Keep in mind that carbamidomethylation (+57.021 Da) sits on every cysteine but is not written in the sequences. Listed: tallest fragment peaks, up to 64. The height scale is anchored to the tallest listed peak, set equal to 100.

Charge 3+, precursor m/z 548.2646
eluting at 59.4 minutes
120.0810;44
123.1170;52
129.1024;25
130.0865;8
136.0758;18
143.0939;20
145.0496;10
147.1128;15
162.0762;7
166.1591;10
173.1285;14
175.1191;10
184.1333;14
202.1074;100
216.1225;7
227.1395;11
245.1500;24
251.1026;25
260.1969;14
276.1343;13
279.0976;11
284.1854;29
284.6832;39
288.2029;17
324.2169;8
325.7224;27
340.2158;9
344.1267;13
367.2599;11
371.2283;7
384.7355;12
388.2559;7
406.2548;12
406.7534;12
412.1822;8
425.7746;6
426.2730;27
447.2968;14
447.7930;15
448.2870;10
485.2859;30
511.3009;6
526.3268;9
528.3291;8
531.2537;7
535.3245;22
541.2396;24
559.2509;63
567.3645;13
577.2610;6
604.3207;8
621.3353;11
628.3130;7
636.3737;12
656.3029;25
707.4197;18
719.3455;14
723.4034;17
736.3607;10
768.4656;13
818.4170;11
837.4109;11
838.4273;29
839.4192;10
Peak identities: 559.25 b5-H2O+, 120.08 Imm-F, 838.43 y7+, 656.30 b6-H2O+, 129.10 y1-H2O+, 535.32 y4+, 723.40 y6+, 147.11 y1+, 260.20 y2+, 344.13 internal-PMD, 636.37 y5+, 412.18 b4-H2O+, 130.09 y1-NH3+, 388.26 y3+, 371.23 y3-NH3+, 577.26 b5+
Candidates:
1. EGDKFPMDSTFQIK, probability 99%
Modifications: none
Molecular formula: C73H111N17O24S
Calculated mass: 1641.7709 Da
Error: +0.7 ppm
Intensity explained: 28%
Backbone bonds with an ion: 8 of 13
Species: Ectocarpus siliculosus

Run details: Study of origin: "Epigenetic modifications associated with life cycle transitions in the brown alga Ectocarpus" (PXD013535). Taxon: Ectocarpus siliculosus. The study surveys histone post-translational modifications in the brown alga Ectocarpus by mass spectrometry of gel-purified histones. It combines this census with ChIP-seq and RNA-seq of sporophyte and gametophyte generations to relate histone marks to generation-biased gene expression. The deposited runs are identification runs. Proteolysis: trypsin. The spectra come from Q Exactive HF-X, and fragmentation was by HCD.